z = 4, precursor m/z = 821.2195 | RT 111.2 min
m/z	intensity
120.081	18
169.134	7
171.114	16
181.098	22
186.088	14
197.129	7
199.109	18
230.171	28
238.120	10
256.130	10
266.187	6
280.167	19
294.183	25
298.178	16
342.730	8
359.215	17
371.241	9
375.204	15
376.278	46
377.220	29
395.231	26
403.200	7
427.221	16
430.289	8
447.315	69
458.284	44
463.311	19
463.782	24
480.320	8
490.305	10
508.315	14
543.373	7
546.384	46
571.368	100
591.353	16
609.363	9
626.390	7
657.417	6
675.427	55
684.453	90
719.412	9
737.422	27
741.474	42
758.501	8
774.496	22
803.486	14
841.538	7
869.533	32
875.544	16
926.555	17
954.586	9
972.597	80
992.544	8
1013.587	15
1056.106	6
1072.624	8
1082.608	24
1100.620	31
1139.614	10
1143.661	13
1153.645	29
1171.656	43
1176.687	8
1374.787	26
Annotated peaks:
| m/z | ion |
|---|---|
| 120.081 | immonium F |
| 169.134 | int. PV-CO |
| 171.114 | int. LG |
| 181.098 | int. PT-H2O |
| 186.088 | int. GQ |
| 197.129 | int. PV |
| 199.109 | int. PT |
| 230.171 | intact tag |
| 238.120 | int. SAP-H2O |
| 256.130 | int. SAP |
| 280.167 | int. PVT-H2O |
| 294.183 | int. PPV |
| 298.178 | int. PVT |
| 359.215 | b(1) |
| 376.278 | y(1) |
| 395.231 | int. PPVT |
| 403.200 | int. PTGF |
| 427.221 | int. PTVE |
| 430.289 | a(2) |
| 447.315 | y(2) |
| 458.284 | b(2) |
| 508.315 | int. PPVTI |
| 543.373 | a(3) |
| 546.384 | y(3) |
| 571.368 | b(3) |
| 609.363 | int. PPVTIT |
| 657.417 | y(4)-H2O |
| 675.427 | y(4) |
| 684.453 | b(4) |
| 741.474 | b(5) |
| 774.496 | y(5) |
| 841.538 | a(6) |
| 869.533 | b(6) |
| 875.544 | y(6) |
| 926.555 | b(7) |
| 954.586 | y(7)-H2O |
| 972.597 | y(7) |
| 1013.587 | b(8) |
| 1056.106 | y(18)^2 |
| 1072.624 | a(9) |
| 1082.608 | b(9)-H2O |
| 1100.620 | b(9) |
| 1143.661 | a(10) |
| 1153.645 | b(10)-H2O |
| 1171.656 | b(10) |
| 1176.687 | y(9) |
| 1374.787 | y(11) |
Ranking:
* [TMT6plex]-EVILGQGSSAPPVTITQPTGFPTVEVAK[TMT6plex]: 99%
Modified residues: a TMT 6/10/11-plex tag on the N-terminus and a TMT 6/10/11-plex tag on K28 | Theoretical neutral mass: 3280.8324 Da | Mass error: +5.0 ppm | Intensity explained: 84% | Cleavages seen: 19 of 27 | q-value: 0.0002 | From protein: 2-alkenal reductase (Dhaf_4915, B8G0H3) | Observed mass: 3280.849 Da

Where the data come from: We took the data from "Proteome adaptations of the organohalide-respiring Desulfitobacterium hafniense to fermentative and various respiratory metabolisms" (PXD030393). Sampled organism(s): Desulfitobacterium hafniense DCB-2. Recorded for this sample: strain: DCB-2; material: cells; extract: OFF-Gel peptide fraction; fraction: 02. Proteins were proteolysed with trypsin. Acquired on Orbitrap Fusion Lumos with HCD.